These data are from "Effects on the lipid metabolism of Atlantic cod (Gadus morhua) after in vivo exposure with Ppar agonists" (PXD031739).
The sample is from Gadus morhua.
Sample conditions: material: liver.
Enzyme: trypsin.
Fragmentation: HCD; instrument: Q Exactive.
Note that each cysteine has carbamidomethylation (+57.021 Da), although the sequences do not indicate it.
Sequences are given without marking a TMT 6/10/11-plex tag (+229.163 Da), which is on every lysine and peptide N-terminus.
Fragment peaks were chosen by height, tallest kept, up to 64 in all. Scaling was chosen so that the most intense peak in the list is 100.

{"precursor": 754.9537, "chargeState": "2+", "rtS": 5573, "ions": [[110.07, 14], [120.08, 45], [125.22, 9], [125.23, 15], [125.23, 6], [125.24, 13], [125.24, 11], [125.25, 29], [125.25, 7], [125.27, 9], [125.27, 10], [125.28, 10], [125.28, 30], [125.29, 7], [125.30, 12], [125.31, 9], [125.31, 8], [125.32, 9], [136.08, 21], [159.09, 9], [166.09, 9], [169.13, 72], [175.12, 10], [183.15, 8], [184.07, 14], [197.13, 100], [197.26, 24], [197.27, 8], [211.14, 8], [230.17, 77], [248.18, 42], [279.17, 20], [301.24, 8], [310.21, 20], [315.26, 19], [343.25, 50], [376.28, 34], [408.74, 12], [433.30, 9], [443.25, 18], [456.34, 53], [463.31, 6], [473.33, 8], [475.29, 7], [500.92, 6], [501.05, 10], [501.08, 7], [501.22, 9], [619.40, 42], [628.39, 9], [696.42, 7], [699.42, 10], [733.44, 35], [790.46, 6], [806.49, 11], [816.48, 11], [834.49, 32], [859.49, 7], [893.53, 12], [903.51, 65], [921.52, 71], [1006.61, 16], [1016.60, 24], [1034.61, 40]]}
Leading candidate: IIYNTSLPVLF, probability 99%
Precursor mass error: +5.0 ppm
Cleavages seen: 9 of 10
Precursor neutral mass: 1507.893 Da
Cleavage: one end was not made by the enzyme
Peak assignments: y1 = 166.09, y2 = 279.17, y4 = 475.29, b1 = 343.25, b2 = 456.34, b3 = 619.40, b4 = 733.44, b5 = 834.49, b6 = 921.52, b7 = 1034.61, b5-H2O = 816.48, b6-H2O = 903.51, b7-H2O = 1016.60, a1 = 315.26, a6 = 893.53, a7 = 1006.61, PV-CO internal = 169.13, LP-CO internal = 183.15, PV internal = 197.13, LP internal = 211.14, LPV internal = 310.21, immonium F = 120.08, immonium Y = 136.08, tag ion = 230.17